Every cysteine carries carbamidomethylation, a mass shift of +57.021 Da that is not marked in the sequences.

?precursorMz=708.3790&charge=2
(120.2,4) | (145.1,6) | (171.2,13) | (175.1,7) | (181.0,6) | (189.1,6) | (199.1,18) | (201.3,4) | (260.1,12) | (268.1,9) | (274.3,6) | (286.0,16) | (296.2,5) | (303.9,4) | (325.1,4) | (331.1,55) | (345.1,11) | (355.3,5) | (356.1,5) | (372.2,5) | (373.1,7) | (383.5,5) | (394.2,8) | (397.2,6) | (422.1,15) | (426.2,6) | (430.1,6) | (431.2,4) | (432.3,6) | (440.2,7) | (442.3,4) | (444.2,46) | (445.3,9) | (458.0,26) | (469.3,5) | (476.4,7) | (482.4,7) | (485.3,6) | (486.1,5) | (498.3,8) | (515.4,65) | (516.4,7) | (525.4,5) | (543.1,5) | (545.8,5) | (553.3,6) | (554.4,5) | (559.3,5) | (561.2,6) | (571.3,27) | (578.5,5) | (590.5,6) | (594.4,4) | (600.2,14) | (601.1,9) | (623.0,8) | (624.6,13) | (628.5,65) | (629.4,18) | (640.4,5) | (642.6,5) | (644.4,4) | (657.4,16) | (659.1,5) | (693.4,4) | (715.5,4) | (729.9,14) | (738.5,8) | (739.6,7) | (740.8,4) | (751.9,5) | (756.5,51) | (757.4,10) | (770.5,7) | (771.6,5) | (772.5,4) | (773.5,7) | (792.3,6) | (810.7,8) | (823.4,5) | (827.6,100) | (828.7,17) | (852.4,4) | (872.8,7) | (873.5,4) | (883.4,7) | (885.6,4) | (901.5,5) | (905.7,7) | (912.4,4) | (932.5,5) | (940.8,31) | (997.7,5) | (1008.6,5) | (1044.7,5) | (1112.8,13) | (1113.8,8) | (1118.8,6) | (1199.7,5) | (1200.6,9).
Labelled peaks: y8 (827.6), y6 (628.5), y5 (515.4), y3 (331.1), y7 (756.5), y4 (444.2), y9 (940.8), b6-H2O (571.3), b5-H2O (458.0), b2-H2O (199.1), y6 isotope (629.4), y8 isotope (828.7), b3-H2O (286.0), y12++ (600.2), y11 (1112.8), y7 isotope (757.4), y4 isotope (445.3), y11 isotope (1113.8), y5 isotope (516.4), y1 (175.1), b5 (476.4), b8-H2O (770.5), b9-H2O (883.4), a6 (561.2), a2 (189.1), y2 (274.3), y12 (1199.7), b9 (901.5), y10 (997.7)
Peptide matches:
  ESSN[Deamidated]GLAQLALGVR (high, 99%)
Modifications: deamidation on N4 | Backbone bonds with an ion: 12 of 13 | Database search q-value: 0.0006 | Residues the ladder does not order: E1-S2

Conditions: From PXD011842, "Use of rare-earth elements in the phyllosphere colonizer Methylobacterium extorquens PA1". Species sampled: Methylorubrum extorquens PA1. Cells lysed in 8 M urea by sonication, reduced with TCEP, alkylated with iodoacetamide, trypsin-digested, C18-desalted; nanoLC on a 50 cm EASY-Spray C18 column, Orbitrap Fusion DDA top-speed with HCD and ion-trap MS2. Recorded for this sample: strain: PA1; material: bacterial cells. Proteins were proteolysed with trypsin. Fragmentation was carried out by HCD, with Orbitrap Fusion as the instrument. Expect fragment mass errors of up to 0.5 m/z.